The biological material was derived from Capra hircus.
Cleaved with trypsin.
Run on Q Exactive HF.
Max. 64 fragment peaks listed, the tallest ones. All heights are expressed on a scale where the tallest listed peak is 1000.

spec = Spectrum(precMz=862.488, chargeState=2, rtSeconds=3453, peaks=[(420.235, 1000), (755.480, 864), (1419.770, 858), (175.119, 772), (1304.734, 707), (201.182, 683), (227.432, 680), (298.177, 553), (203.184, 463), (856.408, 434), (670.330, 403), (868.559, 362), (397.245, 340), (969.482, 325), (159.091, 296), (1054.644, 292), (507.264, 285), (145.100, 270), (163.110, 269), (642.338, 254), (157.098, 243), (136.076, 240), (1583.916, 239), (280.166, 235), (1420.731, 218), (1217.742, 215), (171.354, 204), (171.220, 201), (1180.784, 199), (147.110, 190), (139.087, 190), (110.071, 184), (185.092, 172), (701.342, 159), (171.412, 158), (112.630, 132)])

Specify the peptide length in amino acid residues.
12 amino acid residues.

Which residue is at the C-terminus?
R, that is, arginine.

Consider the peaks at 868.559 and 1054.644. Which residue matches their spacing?
Peak-to-peak difference 186.085; matches tryptophan (W), residue mass 186.079.

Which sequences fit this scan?
[iTRAQ8plex]-DSYWLPSLVLAR
Match confidence: 0.99

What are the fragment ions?
136.08 = imm(Y), 157.10 = PS-CO internal, 159.09 = imm(W), 175.12 = y1, 185.09 = PS internal, 280.17 = LPS-H2O internal, 298.18 = LPS internal, 397.25 = PSLV internal, 420.24 = b1, 507.26 = b2, 642.34 = a3, 670.33 = b3, 755.48 = y7, 856.41 = b4, 868.56 = y8, 969.48 = b5, 1054.64 = y9, 1304.73 = y11